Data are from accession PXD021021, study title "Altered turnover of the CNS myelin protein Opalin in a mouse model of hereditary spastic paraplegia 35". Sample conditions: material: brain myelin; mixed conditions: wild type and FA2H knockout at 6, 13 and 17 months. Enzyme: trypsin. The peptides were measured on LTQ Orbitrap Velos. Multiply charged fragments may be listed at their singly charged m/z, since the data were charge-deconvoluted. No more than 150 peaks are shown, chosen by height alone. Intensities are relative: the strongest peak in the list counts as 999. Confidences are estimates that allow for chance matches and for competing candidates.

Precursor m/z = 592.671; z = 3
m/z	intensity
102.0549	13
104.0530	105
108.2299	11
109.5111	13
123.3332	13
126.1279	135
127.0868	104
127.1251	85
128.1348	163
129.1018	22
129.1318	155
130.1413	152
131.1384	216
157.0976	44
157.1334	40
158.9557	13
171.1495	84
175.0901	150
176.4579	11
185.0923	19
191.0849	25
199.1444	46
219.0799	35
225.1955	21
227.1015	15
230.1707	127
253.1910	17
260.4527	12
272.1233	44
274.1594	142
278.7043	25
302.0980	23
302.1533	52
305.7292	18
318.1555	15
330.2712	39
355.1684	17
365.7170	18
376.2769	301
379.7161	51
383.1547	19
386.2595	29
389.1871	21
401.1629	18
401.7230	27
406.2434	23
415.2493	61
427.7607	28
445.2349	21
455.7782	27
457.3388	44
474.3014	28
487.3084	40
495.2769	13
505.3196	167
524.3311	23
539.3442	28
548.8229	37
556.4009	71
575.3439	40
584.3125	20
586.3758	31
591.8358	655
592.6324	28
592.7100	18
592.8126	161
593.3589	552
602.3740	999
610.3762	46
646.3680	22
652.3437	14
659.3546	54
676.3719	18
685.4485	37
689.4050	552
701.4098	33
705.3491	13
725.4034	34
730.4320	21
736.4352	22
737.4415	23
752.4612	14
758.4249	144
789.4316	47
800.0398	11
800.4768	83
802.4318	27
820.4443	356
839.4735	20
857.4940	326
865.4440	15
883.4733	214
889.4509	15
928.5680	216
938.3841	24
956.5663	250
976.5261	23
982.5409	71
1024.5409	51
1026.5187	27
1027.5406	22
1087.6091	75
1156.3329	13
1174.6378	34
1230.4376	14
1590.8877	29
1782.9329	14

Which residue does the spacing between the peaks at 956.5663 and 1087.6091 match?
The gap comes to 131.0428. The residue that fits is methionine (M), residue mass 131.0405.

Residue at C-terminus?
Lysine, K.

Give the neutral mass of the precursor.
First m/z − 1.00728, then × 3: 1774.991 Da.

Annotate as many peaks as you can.
376.2769 (y1) | 505.3196 (y2) | 602.3740 (y3) | 689.4050 (y4) | 820.4443 (y5) | 976.5261 (y7) | 789.4316 (y10^2) | 199.1444 (b2) | 556.4009 (b3) | 278.7043 (b3^2) | 685.4485 (b4) | 800.4768 (b5) | 857.4940 (b6) | 956.5663 (b7) | 1087.6091 (b8) | 1174.6378 (b9) | 487.3084 (y2-18) | 802.4318 (y5-18) | 401.7230 (y5-18^2) | 839.4735 (b6-18) | 171.1495 (a2) | 928.5680 (a7) | 129.1018 (internal GV-28) | 157.0976 (internal GV) | 185.0923 (internal SP) | 191.0849 (internal MS-28) | 219.0799 (internal MS) | 227.1015 (internal PE) | 272.1233 (internal DGV) | 302.0980 (internal EDG) | 586.3758 (internal VK[TMT6plex]E) | 659.3546 (internal K[TMT6plex]EDG) | 701.4098 (internal VK[TMT6plex]ED) | 102.0549 (immonium E) | 104.0530 (immonium M) | 230.1707 (tag ion) | 126.1279 (tag reporter) | 127.1251 (tag reporter) | 128.1348 (tag reporter) | 129.1318 (tag reporter) | 130.1413 (tag reporter) | 131.1384 (tag reporter)

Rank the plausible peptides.
VVK[TMT6plex]EDGVMSPEK[TMT6plex], 99%